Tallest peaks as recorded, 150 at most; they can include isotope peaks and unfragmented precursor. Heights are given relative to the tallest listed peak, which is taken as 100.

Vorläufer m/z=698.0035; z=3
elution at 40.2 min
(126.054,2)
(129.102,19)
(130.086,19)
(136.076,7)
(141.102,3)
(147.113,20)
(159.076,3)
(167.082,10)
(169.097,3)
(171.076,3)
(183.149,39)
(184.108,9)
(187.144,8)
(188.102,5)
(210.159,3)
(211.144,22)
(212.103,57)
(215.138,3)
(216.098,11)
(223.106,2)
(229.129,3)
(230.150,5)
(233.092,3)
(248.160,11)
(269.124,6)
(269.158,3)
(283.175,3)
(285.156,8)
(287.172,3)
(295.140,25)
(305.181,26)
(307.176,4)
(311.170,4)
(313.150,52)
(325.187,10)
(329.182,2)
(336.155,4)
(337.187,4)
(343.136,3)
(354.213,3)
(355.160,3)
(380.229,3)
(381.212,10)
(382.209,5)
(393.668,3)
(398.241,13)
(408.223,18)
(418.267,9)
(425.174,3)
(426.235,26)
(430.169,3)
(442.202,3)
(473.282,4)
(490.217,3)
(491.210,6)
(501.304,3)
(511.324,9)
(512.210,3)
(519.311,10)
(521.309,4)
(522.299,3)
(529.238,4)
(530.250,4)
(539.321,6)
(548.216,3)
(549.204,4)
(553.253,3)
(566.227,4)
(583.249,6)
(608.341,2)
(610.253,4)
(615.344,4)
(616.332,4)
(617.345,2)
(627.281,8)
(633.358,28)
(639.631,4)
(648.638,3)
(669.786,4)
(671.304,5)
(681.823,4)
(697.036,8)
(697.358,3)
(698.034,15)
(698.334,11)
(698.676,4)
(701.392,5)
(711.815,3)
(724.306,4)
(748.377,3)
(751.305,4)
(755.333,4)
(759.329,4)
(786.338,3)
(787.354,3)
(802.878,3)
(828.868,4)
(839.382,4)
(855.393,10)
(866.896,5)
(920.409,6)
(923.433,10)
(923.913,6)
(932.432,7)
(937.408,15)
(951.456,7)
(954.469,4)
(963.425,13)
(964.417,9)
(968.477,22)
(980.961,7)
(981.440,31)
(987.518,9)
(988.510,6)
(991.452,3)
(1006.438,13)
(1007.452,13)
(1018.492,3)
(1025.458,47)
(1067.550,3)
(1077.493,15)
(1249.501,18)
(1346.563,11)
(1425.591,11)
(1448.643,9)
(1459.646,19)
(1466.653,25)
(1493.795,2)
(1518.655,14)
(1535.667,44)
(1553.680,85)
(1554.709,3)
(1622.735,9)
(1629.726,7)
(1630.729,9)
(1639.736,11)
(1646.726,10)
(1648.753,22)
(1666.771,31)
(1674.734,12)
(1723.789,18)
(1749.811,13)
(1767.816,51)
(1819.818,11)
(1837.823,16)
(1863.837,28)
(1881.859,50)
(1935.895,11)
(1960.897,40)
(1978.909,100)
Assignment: LPNTLSGGGGNVPAADNTLGTK with a calcium ion in place of two protons (+37.947 Da); the site is not settled
Confidence in the match: 90%
Taxon: Candidatus Methylomirabilis
Measured neutral mass: 2090.989 Da
Fragment ions:
y1-H2O: 129.102
y1-NH3: 130.086
int. PA-CO: 141.102
y1: 147.113
int. GT: 159.076
int. PA: 169.097
a2: 183.149
int. PN-CO: 184.108
int. TL-CO: 187.144
int. NT-CO: 188.102
b2: 211.144
int. PN: 212.103
int. TL: 215.138
int. NT: 216.098
y2-H2O: 230.150
y2: 248.160
y3-H2O: 287.172
int. PNT-H2O: 295.140
y3: 305.181
b3-H2O: 307.176
int. NVP: 311.170
int. PNT: 313.150
b3: 325.187
int. NTL: 329.182
int. NVPA: 382.209
y7^2+: 393.668
a4: 398.241
b4-H2O: 408.223
y4: 418.267
b4: 426.235
y5-H2O: 501.304
a5: 511.324
y5: 519.311
b5-H2O: 521.309
b5: 539.321
b6-H2O: 608.341
y6-H2O: 615.344
y6-NH3: 616.332
y6: 633.358
y7: 786.338
y20-H2O^2+: 932.432
b11-NH3: 951.456
b11: 968.477
y21-H2O^2+: 980.961
y21-NH3^2+: 981.440
y10-H2O: 1007.452
y10: 1025.458
b12: 1067.550
y16-H2O: 1448.643
b16: 1459.646
y16: 1466.653
y17-H2O: 1535.667
y17: 1553.680
y18-H2O: 1648.753
y18: 1666.771
b18: 1674.734
y19-H2O: 1749.811
y19: 1767.816
y20-H2O: 1863.837
y20: 1881.859
y21-H2O: 1960.897
y21: 1978.909

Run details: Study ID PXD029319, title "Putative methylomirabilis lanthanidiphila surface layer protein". This sample is of Candidatus Methylomirabilis lanthanidiphila origin. Protease used: trypsin. The mass spectrometer was Q Exactive.